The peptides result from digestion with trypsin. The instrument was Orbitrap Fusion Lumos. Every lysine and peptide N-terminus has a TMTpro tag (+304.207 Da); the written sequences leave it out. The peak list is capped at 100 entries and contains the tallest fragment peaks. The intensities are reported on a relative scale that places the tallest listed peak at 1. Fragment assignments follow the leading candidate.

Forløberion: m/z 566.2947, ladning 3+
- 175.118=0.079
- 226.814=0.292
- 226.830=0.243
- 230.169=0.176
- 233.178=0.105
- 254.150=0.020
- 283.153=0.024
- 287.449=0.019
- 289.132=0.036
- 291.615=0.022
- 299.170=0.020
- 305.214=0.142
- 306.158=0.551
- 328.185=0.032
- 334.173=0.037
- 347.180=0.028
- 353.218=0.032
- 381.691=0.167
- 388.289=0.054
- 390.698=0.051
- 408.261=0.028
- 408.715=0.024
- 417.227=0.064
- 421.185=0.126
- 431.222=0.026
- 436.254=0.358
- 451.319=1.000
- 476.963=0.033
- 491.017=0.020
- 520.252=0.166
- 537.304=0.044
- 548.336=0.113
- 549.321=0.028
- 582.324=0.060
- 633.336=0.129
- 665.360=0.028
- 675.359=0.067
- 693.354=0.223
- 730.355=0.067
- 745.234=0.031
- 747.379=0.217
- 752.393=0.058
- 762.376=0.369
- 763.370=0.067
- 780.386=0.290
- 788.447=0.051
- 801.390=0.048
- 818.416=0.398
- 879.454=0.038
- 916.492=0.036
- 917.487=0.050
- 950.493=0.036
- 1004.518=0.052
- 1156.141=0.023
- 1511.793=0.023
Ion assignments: 175.118 (y1), 289.132 (y2-NH3), 299.170 (int ANL), 305.214 (cleaved tag), 306.158 (y2), 328.185 (int LVD), 408.261 (a1), 421.185 (y3), 436.254 (b1), 520.252 (y4), 537.304 (a2), 633.336 (y5), 665.360 (a3), 693.354 (b3), 730.355 (y6-NH3), 747.379 (y6), 752.393 (a4), 762.376 (b4-H2O), 780.386 (b4), 801.390 (y7-NH3), 818.416 (y7), 879.454 (b5), 917.487 (y8), 950.493 (b6), 1004.518 (y9)
Best hit: MEQSVANLVDMR (prob. 99%)
Mods: only the fixed ones; Chemical formula: C64[13C]7H122N18[15N]2O23S2; Intensity explained: 55%; Bond coverage: 10 of 11; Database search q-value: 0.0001; Precursor neutral mass: 1695.862 Da; Order not fixed by the main ion series: E2-Q3